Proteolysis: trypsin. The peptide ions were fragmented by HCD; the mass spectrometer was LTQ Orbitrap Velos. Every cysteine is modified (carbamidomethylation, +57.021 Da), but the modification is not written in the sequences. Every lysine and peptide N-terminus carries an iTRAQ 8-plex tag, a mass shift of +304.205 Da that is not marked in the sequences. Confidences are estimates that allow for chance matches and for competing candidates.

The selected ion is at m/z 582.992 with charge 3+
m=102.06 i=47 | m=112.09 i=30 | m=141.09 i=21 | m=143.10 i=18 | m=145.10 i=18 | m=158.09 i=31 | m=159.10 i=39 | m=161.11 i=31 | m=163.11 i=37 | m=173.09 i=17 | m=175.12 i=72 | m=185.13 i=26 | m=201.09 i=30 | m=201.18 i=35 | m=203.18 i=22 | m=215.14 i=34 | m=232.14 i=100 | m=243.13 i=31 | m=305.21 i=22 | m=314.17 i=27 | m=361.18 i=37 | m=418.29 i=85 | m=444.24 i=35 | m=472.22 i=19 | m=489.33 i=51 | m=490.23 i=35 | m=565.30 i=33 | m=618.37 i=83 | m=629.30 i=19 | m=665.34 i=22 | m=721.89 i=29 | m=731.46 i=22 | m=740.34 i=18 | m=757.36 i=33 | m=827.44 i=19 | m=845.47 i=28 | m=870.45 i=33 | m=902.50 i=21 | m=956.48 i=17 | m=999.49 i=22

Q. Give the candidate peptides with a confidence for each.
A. IAELEIQREEGR
Conf.: 0.99

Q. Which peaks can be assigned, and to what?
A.
m/z 102.06: imm. E
m/z 112.09: imm. R-NH3
m/z 158.09: y1-NH3
m/z 173.09: int. AE-CO
m/z 175.12: y1
m/z 201.09: int. AE
m/z 215.14: int. EL-CO
m/z 232.14: y2
m/z 243.13: int. EL
m/z 305.21: cleaved tag
m/z 314.17: int. AEL
m/z 361.18: y3
m/z 418.29: b1
m/z 444.24: y7++
m/z 472.22: y4-H2O
m/z 489.33: b2
m/z 490.23: y4
m/z 565.30: y9++
m/z 618.37: b3
m/z 629.30: y5-NH3
m/z 665.34: y11++
m/z 731.46: b4
m/z 757.36: y6-NH3
m/z 870.45: y7-NH3
m/z 999.49: y8-NH3

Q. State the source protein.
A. Ecotropic viral integration site 5-like (Evi5l, A0A0G2K1A4, Rattus norvegicus), residues 680 to 691.